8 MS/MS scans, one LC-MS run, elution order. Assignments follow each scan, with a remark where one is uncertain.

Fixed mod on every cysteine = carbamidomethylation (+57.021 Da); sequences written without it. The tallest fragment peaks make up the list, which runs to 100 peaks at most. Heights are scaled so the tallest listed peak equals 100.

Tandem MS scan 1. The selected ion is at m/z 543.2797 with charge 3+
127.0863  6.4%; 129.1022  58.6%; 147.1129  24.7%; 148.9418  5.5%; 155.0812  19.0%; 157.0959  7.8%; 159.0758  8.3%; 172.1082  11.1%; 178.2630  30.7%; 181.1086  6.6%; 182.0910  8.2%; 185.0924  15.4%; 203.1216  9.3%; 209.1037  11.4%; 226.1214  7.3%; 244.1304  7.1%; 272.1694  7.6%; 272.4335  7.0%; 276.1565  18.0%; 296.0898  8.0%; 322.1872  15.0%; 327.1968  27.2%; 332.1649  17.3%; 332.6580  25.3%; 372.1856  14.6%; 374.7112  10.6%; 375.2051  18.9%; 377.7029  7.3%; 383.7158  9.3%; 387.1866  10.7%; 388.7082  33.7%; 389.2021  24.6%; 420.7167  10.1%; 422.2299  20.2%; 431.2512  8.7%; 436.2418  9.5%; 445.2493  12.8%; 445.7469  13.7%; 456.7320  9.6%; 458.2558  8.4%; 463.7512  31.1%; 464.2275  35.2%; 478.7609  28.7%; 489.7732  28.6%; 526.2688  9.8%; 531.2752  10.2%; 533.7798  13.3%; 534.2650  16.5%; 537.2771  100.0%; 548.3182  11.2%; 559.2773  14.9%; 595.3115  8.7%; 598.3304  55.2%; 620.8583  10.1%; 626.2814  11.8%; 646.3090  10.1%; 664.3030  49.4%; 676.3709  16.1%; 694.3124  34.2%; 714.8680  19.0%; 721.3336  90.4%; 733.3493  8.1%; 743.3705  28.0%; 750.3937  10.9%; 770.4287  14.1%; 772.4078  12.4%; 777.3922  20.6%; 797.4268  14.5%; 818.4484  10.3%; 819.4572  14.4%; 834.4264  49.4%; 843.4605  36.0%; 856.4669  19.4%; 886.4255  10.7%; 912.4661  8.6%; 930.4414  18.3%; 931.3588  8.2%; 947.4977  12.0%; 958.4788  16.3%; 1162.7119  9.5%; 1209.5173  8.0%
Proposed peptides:
1) QASKEHLLGSTAEEK - 95%
Modified residues: none | Explained intensity: 45% | Order taken from the database: S3-H6, S10-E13
Matched peaks: 129.1022 [y(1)-H2O], 147.1129 [y(1)], 159.0758 [int(AS)], 172.1082 [a(2)], 182.0910 [b(2)-H2O], 276.1565 [y(2)], 332.1649 [b(6)-H2O²⁺], 332.6580 [y(6)²⁺], 387.1866 [y(3)-H2O], 388.7082 [b(7)-H2O²⁺], 389.2021 [b(7)-NH3²⁺], 445.2493 [b(8)-H2O²⁺], 445.7469 [b(8)-NH3²⁺], 526.2688 [b(5)-H2O], 533.7798 [y(10)-H2O²⁺], 534.2650 [y(10)-NH3²⁺], 537.2771 [prec-H2O³⁺], 559.2773 [y(5)-H2O], 646.3090 [y(6)-H2O], 664.3030 [y(6)], 714.8680 [y(13)²⁺], 721.3336 [y(7)], 750.3937 [y(14)²⁺], 777.3922 [b(7)-NH3], 834.4264 [y(8)], 947.4977 [y(9)]

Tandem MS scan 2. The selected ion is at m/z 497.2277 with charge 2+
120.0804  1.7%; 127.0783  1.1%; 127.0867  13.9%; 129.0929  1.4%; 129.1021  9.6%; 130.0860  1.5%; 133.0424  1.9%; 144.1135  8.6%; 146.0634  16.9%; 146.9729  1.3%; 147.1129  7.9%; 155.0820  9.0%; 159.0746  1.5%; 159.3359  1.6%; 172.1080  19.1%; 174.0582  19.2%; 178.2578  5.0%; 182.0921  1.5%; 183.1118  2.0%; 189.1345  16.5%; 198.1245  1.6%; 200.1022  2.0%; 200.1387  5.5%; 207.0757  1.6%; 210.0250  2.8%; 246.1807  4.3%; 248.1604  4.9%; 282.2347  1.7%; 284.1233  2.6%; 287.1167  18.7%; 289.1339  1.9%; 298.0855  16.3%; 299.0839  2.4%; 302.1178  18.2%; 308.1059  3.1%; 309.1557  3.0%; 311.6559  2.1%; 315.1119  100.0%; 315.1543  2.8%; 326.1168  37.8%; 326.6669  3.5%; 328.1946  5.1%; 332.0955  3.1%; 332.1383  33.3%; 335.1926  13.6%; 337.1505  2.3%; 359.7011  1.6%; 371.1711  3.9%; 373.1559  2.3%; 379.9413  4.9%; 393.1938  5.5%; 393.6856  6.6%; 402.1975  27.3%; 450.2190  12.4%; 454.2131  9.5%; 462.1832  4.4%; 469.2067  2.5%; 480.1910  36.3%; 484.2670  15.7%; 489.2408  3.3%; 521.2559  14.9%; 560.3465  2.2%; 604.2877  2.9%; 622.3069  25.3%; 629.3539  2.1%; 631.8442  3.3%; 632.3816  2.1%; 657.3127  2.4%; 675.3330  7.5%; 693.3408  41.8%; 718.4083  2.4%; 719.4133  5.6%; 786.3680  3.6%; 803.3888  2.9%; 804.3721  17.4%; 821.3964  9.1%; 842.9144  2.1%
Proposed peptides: unknown

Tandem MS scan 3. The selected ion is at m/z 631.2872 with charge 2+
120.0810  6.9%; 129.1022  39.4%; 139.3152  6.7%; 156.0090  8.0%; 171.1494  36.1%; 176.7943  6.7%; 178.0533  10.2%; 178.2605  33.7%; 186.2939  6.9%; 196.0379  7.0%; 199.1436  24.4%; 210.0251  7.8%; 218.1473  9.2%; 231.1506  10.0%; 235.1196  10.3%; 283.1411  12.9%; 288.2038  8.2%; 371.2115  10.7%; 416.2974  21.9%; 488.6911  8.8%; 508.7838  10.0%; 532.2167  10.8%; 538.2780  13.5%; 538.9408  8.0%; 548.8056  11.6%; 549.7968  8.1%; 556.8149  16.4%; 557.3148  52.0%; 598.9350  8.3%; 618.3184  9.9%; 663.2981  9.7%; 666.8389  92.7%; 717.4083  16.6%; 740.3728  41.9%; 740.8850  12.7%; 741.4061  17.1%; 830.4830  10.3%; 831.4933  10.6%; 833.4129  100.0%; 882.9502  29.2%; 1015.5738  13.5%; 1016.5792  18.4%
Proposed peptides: unidentified

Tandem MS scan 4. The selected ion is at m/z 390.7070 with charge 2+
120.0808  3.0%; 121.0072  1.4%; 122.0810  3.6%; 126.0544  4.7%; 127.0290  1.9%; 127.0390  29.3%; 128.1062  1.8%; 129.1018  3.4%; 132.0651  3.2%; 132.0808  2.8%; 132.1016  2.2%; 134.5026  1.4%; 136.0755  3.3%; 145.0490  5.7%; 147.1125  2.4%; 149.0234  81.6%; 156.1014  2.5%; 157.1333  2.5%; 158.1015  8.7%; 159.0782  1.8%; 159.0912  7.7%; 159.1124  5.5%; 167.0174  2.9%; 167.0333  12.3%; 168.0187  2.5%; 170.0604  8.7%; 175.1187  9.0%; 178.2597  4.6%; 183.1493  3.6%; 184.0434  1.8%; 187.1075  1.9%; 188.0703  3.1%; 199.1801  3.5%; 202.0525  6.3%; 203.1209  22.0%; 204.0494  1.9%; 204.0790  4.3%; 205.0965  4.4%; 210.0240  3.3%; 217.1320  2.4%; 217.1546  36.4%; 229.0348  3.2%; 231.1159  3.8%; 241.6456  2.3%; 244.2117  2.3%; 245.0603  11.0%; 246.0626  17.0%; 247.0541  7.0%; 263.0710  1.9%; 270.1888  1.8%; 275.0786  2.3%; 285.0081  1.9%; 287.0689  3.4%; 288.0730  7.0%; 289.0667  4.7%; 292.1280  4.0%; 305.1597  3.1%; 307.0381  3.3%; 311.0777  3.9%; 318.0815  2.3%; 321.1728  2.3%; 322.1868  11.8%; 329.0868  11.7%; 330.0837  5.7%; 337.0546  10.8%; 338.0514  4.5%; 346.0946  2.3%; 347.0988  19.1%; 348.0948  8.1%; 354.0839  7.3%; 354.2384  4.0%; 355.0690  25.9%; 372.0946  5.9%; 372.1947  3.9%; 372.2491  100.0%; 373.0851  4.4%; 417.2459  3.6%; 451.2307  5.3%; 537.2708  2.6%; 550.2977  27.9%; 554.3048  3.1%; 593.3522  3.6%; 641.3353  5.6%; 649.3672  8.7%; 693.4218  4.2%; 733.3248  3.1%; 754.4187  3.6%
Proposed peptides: unknown

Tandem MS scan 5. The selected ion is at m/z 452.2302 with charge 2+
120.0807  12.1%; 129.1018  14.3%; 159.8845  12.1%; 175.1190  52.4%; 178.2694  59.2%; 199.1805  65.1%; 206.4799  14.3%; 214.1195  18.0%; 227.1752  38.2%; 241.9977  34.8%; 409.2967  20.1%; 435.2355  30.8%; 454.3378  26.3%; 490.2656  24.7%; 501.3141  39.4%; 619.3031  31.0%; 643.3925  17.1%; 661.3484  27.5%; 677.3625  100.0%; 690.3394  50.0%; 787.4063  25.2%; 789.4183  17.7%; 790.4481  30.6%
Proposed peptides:
1) VNAESVER - 90%
Modified residues: none | Explained intensity: 23% | Order taken from the database: V1-N2, S5-E7
Matched peaks: 175.1190 [y(1)], 214.1195 [b(2)], 490.2656 [y(4)], 619.3031 [y(5)], 690.3394 [y(6)]

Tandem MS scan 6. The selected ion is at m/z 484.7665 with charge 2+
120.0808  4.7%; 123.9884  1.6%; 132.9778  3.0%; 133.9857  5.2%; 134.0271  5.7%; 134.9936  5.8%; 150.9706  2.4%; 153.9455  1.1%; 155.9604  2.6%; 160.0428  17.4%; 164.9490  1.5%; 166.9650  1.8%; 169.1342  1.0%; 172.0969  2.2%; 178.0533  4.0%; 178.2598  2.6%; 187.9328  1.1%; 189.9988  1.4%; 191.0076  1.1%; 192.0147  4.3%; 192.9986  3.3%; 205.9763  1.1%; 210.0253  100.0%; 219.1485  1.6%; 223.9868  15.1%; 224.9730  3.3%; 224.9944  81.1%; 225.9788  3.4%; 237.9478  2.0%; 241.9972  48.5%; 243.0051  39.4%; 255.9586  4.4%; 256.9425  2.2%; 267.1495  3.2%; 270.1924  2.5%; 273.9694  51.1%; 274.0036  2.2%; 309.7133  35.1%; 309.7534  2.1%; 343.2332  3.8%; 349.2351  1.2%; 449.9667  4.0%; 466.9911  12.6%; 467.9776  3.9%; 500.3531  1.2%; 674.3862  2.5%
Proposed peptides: none found

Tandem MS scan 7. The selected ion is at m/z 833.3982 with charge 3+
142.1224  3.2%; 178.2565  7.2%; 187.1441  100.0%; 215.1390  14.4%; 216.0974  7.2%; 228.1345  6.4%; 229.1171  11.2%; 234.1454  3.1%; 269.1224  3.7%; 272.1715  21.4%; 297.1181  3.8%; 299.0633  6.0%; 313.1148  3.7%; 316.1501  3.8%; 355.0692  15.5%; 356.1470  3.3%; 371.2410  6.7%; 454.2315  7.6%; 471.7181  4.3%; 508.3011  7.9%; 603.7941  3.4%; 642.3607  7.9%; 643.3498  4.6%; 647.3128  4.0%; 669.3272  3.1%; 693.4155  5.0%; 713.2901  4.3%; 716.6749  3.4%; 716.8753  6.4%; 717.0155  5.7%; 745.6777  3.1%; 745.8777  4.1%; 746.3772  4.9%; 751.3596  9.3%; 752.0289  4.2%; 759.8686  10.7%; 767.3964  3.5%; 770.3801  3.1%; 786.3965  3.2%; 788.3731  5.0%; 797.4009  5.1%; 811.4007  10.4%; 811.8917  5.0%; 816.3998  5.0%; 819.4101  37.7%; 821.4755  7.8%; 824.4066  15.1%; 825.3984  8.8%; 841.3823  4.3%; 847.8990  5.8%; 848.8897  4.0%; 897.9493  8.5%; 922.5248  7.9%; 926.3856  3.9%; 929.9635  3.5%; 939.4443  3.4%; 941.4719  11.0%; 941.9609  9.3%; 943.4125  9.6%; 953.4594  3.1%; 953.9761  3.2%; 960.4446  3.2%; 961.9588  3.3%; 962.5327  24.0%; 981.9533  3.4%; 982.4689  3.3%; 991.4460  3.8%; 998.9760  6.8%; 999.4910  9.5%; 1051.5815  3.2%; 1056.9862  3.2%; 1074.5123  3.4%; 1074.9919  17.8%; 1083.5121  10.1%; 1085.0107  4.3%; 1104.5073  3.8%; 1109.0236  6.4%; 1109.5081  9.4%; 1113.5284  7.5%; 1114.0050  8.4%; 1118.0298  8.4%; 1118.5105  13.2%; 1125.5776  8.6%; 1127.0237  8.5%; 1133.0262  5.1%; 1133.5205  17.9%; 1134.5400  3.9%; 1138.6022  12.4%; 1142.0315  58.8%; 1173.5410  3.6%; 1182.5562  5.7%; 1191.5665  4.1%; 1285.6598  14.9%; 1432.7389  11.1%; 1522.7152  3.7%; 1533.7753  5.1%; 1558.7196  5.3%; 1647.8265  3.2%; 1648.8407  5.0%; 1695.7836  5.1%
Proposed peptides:
1) QGGASQSDKTPEELFHPLGADSQV - 90%
Modified residues: none | Explained intensity: 23% | Order taken from the database: Q1-S7, D8-T10, P11-F15, P17-L18, G19-D21, Q23-V24
Matched peaks: 216.0974 [int(GAS)], 228.1345 [y(2)-H2O], 229.1171 [y(2)-NH3], 297.1181 [b(4)-NH3], 316.1501 [y(3)-NH3], 356.1470 [int(PEE)], 454.2315 [int(PLGAD)], 471.7181 [b(10)-H2O²⁺], 713.2901 [b(8)-H2O], 786.3965 [y(8)], 788.3731 [b(15)²⁺], 811.4007 [y(15)-H2O²⁺], 811.8917 [y(15)-NH3²⁺], 841.3823 [b(9)-H2O], 847.8990 [b(16)-H2O²⁺], 941.9609 [y(17)²⁺], 943.4125 [b(10)-NH3], 953.4594 [b(18)-NH3²⁺], 960.4446 [b(10)], 961.9588 [b(18)²⁺], 981.9533 [b(19)-NH3²⁺], 1074.5123 [b(21)-H2O²⁺], 1074.9919 [b(21)-NH3²⁺], 1083.5121 [b(21)²⁺], 1118.0298 [b(22)-H2O²⁺], 1118.5105 [b(22)-NH3²⁺], 1127.0237 [b(22)²⁺], 1182.5562 [b(23)-NH3²⁺], 1558.7196 [b(15)-NH3], 1695.7836 [b(16)-NH3]

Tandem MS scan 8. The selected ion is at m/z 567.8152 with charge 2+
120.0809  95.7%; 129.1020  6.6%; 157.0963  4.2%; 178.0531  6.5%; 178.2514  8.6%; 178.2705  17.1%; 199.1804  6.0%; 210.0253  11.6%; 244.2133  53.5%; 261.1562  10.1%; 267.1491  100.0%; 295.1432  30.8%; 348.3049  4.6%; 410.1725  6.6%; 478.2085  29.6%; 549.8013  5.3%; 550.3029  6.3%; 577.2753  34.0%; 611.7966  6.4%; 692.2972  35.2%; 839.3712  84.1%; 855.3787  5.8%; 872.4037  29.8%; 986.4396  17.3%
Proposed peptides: no reliable match

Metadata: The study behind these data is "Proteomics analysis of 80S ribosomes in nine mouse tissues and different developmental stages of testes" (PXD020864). The biological material was derived from Mus musculus. Sample details: material: brain; time: adult; extract: 80S ribosome (monosome) proteins. Proteolysis was carried out with trypsin. Fragmentation was carried out by HCD, with Orbitrap Fusion Lumos as the instrument.